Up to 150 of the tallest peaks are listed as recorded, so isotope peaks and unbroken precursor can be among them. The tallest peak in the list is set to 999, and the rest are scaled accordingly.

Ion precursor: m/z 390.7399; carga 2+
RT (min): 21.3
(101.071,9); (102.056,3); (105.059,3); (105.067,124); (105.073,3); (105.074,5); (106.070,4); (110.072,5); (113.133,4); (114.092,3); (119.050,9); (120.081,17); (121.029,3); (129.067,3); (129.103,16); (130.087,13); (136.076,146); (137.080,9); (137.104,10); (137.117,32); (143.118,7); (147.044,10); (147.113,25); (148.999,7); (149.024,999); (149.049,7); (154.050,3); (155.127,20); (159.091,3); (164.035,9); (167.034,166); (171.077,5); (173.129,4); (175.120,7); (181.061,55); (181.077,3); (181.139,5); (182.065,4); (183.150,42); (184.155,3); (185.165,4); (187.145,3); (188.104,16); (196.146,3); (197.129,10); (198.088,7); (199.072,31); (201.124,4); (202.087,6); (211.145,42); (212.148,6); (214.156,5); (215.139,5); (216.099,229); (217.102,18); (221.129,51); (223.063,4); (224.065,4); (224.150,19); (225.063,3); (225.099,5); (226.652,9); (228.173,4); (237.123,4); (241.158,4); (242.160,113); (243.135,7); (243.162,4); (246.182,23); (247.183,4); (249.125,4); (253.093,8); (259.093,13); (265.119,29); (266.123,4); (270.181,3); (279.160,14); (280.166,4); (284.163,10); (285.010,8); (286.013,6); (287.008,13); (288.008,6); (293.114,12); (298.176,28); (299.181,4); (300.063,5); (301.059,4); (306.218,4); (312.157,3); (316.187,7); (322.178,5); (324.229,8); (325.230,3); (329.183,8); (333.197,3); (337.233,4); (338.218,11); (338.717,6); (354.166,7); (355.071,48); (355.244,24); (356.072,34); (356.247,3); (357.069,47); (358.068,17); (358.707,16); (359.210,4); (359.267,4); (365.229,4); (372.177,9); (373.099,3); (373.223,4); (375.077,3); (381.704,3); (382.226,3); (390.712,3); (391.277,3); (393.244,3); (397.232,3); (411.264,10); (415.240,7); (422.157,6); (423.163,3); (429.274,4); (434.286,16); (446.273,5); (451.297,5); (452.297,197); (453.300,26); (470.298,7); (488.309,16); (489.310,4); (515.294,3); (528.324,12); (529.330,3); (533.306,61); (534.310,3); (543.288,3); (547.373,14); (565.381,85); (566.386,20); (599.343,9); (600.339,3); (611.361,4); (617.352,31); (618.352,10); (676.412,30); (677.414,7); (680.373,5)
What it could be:
- SQIPLSK(+8.01) (99%)
PTMs: a heavy SILAC label on K7
Calculated monoisotopic mass: 779.4633 Da
Matched intensity: 29%
From protein: X-ray repair cross-complementing protein 5 (XRCC5, P13010)
Observed mass: 779.465 Da
Order taken from the database: S1-Q2
Fragment matches:
m/z 101.071: Q immonium
m/z 137.117: y1-H2O
m/z 155.127: y1
m/z 188.104: a2
m/z 198.088: b2-H2O
m/z 199.072: b2-NH3
m/z 216.099: b2
m/z 217.102: b2 iso1
m/z 224.150: y2-H2O
m/z 226.652: y4++
m/z 242.160: y2
m/z 243.162: y2 iso1
m/z 280.166: int. PLS-H2O
m/z 298.176: int. PLS
m/z 299.181: int. PLS iso1
m/z 312.157: b3-NH3
m/z 324.229: int. IPL
m/z 325.230: int. IPL iso1
m/z 329.183: b3
m/z 337.233: y3-H2O
m/z 338.218: y3-NH3
m/z 355.244: y3
m/z 356.247: y3 iso1
m/z 382.226: prec-NH3++
m/z 411.264: int. IPLS
m/z 434.286: y4-H2O
m/z 452.297: y4
m/z 453.300: y4 iso1
m/z 547.373: y5-H2O
m/z 565.381: y5
m/z 566.386: y5 iso1
m/z 676.412: y6-NH3
m/z 677.414: y6-NH3 iso1

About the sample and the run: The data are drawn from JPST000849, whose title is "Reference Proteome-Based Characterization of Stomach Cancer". The specimen is from Homo sapiens. Sample conditions: strain: MKN-74; material: cells; health: stomach cancer; fraction: fraction 7. Proteolysis: trypsin. The instrument in this experiment was Q Exactive; ions were fragmented by HCD.